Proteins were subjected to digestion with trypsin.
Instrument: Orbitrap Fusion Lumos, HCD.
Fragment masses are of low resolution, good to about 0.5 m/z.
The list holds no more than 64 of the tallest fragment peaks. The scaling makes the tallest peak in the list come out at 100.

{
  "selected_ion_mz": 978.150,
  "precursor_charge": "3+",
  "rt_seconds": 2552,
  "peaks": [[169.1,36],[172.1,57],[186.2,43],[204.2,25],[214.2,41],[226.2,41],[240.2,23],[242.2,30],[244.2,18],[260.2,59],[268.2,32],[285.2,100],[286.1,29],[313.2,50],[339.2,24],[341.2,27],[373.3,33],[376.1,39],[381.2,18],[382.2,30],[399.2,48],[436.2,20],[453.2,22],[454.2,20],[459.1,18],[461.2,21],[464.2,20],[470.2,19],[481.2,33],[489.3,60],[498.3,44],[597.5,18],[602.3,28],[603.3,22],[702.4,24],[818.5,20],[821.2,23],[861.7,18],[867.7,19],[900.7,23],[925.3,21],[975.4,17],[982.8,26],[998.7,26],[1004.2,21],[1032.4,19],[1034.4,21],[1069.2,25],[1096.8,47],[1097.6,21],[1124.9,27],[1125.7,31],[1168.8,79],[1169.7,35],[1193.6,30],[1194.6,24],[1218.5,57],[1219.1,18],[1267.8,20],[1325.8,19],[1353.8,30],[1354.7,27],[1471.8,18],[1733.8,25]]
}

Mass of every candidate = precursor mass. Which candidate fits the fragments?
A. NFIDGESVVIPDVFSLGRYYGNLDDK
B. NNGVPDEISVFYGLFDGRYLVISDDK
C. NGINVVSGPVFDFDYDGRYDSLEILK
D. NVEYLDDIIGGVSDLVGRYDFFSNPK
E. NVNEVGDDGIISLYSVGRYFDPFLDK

Candidate C, NGINVVSGPVFDFDYDGRYDSLEILK. Matches (b and y ions) = 1 for A, 5 for B, 19 for C, 4 for D and 2 for E.

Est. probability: 99%
Identified fragments: 260.2 is y2 | 373.3 is y3 | 702.4 is y6 | 1193.6 is y10 | 1471.8 is y12 | 1733.8 is y14 | 867.7 is y14 2+ | 925.3 is y15 2+ | 998.7 is y16 2+ | 1096.8 is y18 2+ | 1124.9 is y19 2+ | 1168.8 is y20 2+ | 1218.5 is y21 2+ | 1267.8 is y22 2+ | 172.1 is b2 | 285.2 is b3 | 399.2 is b4 | 498.3 is b5 | 242.2 is y2-H2O | 268.2 is b3-NH3 | 381.2 is b4-H2O | 382.2 is b4-NH3 | 481.2 is b5-NH3 | 861.7 is b16-H2O 2+ | 1194.6 is y10 iso1